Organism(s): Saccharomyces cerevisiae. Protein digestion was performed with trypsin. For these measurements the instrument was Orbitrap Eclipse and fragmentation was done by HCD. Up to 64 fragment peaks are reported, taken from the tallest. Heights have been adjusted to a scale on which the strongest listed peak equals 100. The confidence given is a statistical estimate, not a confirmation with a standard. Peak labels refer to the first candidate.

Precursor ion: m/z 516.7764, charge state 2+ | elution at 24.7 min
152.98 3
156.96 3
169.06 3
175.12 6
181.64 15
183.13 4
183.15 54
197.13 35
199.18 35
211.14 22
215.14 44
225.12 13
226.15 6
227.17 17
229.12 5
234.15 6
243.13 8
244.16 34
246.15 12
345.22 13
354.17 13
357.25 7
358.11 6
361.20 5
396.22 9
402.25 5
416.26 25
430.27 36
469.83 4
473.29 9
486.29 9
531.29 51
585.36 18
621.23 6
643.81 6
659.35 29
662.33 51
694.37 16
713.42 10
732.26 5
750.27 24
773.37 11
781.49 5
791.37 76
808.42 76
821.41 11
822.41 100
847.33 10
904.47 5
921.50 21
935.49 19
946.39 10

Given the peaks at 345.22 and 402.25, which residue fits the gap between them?
Gap 57.03: glycine (G), residue mass 57.02.

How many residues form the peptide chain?
10 residues long.

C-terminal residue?
R, arginine.

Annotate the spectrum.
y(1) +R	175.12
y(3) +IG	345.22
y(4) +G	402.25
y(5) +A	473.29
y(7) +GE	659.35
y(8) +Y	822.41
y(9) +I	935.49
b(2) +PI	211.14
a(2)	183.15

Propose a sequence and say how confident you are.
1. PIYGEAGIGR - confident, 99%

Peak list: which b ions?
b2.

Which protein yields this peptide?
Protein AST2 (AST2, P39945), residues 102 to 111.

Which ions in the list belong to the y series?
y1, y3, y4, y5, y7, y8 and y9.